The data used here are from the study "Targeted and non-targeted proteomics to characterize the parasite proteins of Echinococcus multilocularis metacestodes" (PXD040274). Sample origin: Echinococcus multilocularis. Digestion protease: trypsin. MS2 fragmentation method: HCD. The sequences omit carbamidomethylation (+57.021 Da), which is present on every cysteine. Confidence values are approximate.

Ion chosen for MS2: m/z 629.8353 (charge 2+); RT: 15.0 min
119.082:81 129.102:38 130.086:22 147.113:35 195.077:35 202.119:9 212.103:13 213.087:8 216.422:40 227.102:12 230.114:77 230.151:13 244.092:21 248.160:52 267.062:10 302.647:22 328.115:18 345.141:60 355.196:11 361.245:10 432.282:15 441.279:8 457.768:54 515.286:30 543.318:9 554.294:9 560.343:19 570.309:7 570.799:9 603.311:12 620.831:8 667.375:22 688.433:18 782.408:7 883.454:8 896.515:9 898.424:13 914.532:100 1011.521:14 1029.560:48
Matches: {"TQDPEKQALTK": "very high"}
Monoisotopic mass: 1257.6565 Da
Explained intensity: 79%
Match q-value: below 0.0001
Species: Echinococcus multilocularis
Residues whose order the peaks leave open: T1-Q2, P4-E5
Labelled peaks: 129.102 = y(1)-H2O; 130.086 = y(1)-NH3; 147.113 = y(1); 202.119 = a(2); 212.103 = b(2)-H2O; 213.087 = b(2)-NH3; 227.102 = int. PE; 230.114 = b(2); 230.151 = y(2)-H2O; 244.092 = int. QD; 248.160 = y(2); 328.115 = b(3)-NH3; 345.141 = b(3); 355.196 = int. PEK; 361.245 = y(3); 432.282 = y(4); 441.279 = int. KQAL; 457.768 = y(8) 2+; 515.286 = y(9) 2+; 543.318 = y(5)-NH3; 554.294 = int. PEKQA; 560.343 = y(5); 570.309 = y(10)-H2O 2+; 570.799 = y(10)-NH3 2+; 620.831 = p-H2O 2+; 667.375 = int. PEKQAL; 688.433 = y(6); 896.515 = y(8)-H2O; 898.424 = b(8); 914.532 = y(8); 1011.521 = b(9); 1029.560 = y(9)